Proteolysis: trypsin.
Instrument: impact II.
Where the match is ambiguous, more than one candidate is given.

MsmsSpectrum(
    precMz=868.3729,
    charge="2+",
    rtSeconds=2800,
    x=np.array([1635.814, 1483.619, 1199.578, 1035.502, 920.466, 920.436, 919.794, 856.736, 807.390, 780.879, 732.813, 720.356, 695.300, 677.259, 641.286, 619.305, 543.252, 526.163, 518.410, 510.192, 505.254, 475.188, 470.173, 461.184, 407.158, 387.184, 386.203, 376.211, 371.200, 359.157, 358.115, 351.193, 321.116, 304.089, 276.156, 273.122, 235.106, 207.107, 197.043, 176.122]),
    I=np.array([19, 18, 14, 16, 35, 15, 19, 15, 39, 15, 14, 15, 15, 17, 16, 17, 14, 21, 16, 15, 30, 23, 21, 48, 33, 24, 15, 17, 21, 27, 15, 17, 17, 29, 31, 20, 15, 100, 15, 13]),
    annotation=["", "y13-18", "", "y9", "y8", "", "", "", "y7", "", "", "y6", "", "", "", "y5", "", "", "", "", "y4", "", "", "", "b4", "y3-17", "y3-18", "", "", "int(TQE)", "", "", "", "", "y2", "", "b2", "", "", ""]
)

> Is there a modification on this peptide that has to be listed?
None to report.

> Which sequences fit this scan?
AYGDMYDLSTNTQEK
Estimated confidence: 99%

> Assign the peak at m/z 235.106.
The peak at m/z 235.106 is the ion b2, which here means the first 2 residues (AY), charge 1+.

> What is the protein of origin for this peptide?
Regulator of microtubule dynamics protein 2 (Rmdn2, Q498D5), residues 225 to 239 (other genes whose proteins hold it: 1).

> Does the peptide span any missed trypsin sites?
Missed cleavages: none.

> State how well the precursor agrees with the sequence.
Theoretical m/z = 868.3776, thus error = -5.4 ppm.